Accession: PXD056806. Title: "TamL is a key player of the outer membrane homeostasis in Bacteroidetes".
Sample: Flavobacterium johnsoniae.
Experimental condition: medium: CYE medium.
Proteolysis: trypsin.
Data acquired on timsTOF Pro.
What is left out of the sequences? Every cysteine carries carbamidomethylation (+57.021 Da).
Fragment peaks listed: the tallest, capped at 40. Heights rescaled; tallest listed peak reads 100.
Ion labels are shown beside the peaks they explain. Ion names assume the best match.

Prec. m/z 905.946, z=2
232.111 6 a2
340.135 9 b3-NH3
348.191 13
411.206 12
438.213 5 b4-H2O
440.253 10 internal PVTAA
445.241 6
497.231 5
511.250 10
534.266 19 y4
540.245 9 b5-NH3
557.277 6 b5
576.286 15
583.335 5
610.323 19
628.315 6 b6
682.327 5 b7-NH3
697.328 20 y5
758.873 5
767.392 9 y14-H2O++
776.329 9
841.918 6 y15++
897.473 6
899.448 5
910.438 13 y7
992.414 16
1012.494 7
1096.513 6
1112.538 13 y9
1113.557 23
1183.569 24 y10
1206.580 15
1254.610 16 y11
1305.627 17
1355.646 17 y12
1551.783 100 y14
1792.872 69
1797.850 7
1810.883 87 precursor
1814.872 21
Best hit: QMPVTAATTNVYSWNK
Conf.: 98%
Competing matches: none
PTMs: none
Monoisotopic mass: 1809.8720 Da
Backbone bonds with an ion: 9 of 15
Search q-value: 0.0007
Protein match: RagB/SusD domain protein (Fjoh_4815, A5FAF6)
Protein positions: 95-110
Taxon: Flavobacterium johnsoniae
Observed mass: 1809.877 Da
Cleavage: one end was not made by the enzyme